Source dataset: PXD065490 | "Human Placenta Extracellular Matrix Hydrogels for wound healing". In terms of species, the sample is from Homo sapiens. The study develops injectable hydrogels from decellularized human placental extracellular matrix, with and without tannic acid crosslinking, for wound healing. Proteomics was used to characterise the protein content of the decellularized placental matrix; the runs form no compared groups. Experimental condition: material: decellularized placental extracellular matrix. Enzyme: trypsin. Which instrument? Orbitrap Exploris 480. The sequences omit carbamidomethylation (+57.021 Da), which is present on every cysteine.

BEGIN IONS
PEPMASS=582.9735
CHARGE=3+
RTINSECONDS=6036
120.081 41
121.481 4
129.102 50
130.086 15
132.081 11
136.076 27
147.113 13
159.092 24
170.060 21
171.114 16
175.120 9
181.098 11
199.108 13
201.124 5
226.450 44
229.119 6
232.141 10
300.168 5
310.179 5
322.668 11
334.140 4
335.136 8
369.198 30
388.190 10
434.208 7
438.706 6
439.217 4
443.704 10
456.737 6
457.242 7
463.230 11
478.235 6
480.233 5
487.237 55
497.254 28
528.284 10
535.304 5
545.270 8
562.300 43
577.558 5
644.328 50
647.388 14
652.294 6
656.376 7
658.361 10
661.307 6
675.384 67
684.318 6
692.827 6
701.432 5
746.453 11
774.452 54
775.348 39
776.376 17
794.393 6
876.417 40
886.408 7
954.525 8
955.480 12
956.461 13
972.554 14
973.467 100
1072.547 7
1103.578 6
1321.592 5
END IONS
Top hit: KGNYVLVPTMFQHGR (0.99)
Modified residues: none
Chemical formula: C79H123N23O20S
Theoretical neutral mass: 1745.9035 Da
Bonds covered: 12 of 14
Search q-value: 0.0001
Protein match: Calpain-6 (CAPN6, Q9Y6Q1)
Observed mass: 1745.899 Da
Interpreted peaks: 973.467: y8 | 675.384: b6 | 487.237: y8^2+ | 774.452: b7 | 644.328: y5 | 562.300: b5 | 120.081: imm F | 876.417: y7 | 369.198: y3 | 497.254: y4 | 136.076: imm Y | 171.114: internal PT-28 | 972.554: b9 | 647.388: a6 | 199.108: internal PT | 746.453: a7 | 181.098: internal PT-18 | 463.230: b4 | 322.668: y5^2+ | 232.141: y2 | 658.361: b6-17 | 388.190: y6^2+ | 175.120: y1 | 545.270: b5-17 | 335.136: internal GNY | 434.208: internal GNYV | 1072.547: y9 | 478.235: y8-18^2+ | 300.168: b3 | 480.233: y4-17